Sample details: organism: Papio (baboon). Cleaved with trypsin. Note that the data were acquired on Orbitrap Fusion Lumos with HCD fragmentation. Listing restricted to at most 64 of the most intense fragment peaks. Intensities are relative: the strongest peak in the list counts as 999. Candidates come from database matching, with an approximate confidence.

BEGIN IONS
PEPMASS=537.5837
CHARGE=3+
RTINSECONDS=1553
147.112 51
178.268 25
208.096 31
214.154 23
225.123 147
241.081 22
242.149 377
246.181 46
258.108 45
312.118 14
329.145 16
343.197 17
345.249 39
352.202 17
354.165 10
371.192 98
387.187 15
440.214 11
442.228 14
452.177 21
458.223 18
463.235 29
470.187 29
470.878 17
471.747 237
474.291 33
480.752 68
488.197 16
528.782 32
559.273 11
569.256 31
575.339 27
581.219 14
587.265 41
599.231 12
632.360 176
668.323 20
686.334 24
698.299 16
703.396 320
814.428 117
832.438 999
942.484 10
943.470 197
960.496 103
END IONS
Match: LSPNDEDIHTANER (prob. 0.60); alternatively TEQEVVEGM(ox)DISTR at M+1 (prob. 0.15)
Different peptides fit this precursor.
Measured neutral mass: 1609.729 Da
Interpreted peaks (first sequence):
ion	m/z
y12+++	470.878
Probable co-eluting peptide: IQEAGTEVVK, charge 2, m/z 537.29; its peaks: y1 147.112, b2 242.149, y2 246.181, y3 345.249, b3 371.192, b4 442.228, y4 474.291, y5 575.339, y6 632.360, y7 703.396, y8 832.438, y9 960.496